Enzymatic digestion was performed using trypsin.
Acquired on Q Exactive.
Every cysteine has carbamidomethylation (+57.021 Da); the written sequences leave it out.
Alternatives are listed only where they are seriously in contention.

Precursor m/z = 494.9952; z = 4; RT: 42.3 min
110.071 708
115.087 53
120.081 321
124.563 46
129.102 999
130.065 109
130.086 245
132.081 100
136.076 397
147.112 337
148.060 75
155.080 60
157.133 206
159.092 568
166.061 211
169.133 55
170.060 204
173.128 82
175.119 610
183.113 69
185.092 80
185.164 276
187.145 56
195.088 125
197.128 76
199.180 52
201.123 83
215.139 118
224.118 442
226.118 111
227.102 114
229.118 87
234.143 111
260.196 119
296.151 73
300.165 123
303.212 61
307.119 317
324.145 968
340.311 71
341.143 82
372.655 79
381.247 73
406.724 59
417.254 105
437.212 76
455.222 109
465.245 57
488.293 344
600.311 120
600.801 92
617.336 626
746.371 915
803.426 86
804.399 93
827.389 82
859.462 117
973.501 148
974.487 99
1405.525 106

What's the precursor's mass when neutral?
Using (m/z − 1.00728) × 4, the mass is 1975.952 Da.

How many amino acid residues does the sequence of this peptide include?
A total of 16 residues.

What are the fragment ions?
110.07 = Imm-H, 159.09 = Imm-W, 175.12 = y1, 227.10 = int. PE, 296.15 = a2, 300.17 = y5-H2O²⁺, 303.21 = y2, 324.15 = b2, 341.14 = int. NPE, 417.25 = y3, 455.22 = int. PDKN, 488.29 = y4, 600.31 = y10²⁺, 617.34 = y5, 746.37 = y6, 859.46 = y7, 973.50 = y8

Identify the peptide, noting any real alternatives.
WHPDKNPENLEEANKR
Reliability: very high

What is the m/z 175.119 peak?
Assignment for m/z 175.119: y1, i.e. the last residue (R), charge 1+.

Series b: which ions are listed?
b2.

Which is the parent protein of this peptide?
DnaJ homolog subfamily B member 6-B isoform X1 (408966, A0A7M7GS42), residues 30 to 45.